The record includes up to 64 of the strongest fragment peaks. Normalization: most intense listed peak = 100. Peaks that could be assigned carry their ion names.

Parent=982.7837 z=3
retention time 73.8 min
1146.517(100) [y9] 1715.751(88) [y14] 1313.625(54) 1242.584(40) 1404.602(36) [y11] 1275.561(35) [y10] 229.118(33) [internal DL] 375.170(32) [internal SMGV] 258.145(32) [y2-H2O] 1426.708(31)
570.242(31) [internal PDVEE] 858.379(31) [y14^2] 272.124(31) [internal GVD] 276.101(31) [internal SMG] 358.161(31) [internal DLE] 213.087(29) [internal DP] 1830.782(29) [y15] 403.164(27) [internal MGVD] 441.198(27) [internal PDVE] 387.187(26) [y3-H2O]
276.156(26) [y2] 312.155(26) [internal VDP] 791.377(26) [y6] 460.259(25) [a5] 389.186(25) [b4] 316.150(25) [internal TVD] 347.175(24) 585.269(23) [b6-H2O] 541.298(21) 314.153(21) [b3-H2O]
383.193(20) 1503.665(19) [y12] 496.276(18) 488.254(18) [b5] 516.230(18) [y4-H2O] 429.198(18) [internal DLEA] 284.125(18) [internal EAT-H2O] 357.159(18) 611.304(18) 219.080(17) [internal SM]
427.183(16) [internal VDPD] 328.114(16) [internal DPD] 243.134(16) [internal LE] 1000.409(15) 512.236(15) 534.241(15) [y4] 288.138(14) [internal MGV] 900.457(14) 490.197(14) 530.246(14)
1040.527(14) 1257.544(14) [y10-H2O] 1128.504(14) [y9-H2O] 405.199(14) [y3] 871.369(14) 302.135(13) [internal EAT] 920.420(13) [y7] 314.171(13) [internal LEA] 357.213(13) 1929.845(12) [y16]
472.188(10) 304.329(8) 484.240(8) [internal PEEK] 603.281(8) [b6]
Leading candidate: LSMGVDLEATVDPDVEEPEEKEEEEK (confidence 99%)
Modifications: none
Chemical formula: C123H196N28O53S
Observed mass: 2945.329 Da

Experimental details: Proteins were proteolysed with trypsin. MS used: Q Exactive.